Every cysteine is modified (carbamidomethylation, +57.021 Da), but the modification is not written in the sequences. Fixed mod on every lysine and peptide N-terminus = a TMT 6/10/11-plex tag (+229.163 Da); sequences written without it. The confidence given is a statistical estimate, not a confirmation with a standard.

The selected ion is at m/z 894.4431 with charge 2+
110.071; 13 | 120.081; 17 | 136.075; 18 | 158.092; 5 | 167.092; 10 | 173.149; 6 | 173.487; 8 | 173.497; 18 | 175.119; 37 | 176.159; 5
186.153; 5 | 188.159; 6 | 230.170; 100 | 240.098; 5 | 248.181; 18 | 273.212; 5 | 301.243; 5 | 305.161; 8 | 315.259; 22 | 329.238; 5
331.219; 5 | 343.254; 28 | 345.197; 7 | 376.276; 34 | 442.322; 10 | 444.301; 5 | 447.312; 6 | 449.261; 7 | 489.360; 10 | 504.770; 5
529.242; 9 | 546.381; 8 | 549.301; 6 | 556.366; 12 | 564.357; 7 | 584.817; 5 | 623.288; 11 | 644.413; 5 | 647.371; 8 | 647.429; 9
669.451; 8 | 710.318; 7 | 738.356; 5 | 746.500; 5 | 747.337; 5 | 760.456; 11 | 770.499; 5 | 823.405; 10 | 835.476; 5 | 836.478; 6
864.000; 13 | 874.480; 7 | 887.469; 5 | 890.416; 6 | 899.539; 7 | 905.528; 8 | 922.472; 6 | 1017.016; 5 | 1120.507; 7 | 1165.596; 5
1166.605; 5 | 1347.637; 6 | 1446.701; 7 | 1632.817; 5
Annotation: y1 175.119, y6 738.356, y10 1165.596, b1 345.197, b3 623.288, b4 710.318, b5 823.405, b6 922.472, y1-NH3 158.092, imm. F 120.081, imm. Y 136.075, cleaved tag 230.170, y10 isotope 1166.605
Proposed sequence: DYDSLVQPGFFDR 0.99
Calculated mass: 1786.8729 Da; Error: -0.7 ppm; Matched intensity: 35%; Backbone bonds with an ion: 7 of 12; Observed mass: 1786.872 Da; Residues the ladder does not order: Y2-D3, P8-D12
Likely interfering peptide: IVNLTENAGYYFR (2+, m/z 894.97): b2 442.322, b3 556.366, b4 669.451, b5 770.499, y7 890.416, b6 899.539, y9 1120.507, y11 1347.637, y12 1446.701

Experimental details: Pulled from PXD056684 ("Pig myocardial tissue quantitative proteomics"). Sample from Sus scrofa domesticus. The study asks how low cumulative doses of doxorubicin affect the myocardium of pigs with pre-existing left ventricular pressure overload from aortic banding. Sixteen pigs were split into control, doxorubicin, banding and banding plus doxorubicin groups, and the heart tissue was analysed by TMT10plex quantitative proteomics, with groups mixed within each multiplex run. Recorded for this sample: strain: Large White; material: myocardial tissue. Peptides were produced with trypsin as the protease. Data were collected with HCD fragmentation on Orbitrap Fusion.